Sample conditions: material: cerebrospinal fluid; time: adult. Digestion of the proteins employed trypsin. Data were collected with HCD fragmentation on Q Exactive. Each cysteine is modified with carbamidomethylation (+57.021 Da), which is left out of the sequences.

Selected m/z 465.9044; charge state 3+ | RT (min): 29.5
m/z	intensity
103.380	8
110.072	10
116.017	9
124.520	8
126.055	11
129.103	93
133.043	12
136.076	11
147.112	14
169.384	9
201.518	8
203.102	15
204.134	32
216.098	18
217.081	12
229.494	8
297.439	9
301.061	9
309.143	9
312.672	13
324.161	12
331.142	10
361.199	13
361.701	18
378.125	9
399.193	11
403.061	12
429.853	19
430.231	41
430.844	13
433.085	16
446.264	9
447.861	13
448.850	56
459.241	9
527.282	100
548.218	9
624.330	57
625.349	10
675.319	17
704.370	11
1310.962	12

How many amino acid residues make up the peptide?
13 residues long.

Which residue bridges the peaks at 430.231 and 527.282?
They sit 97.051 apart, and that matches proline (P) (residue mass 97.053).

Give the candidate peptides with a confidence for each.
TDKLGCPPPPEGK
Chance of being right: 0.99

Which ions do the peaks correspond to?
129.103 = y1-18, 133.043 = imm. C(cam), 147.112 = y1, 204.134 = y2, 217.081 = b2, 312.672 = y6^2, 331.142 = int. LGC, 361.199 = y7^2, 430.231 = y4, 459.241 = int. KLGC, 527.282 = y5, 624.330 = y6, 675.319 = b6, 704.370 = y7-17

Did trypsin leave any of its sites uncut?
After K3; 1 in total.

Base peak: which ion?
For m/z 527.282, the assignment is y5: the last 5 residues (PPEGK), charge 1+.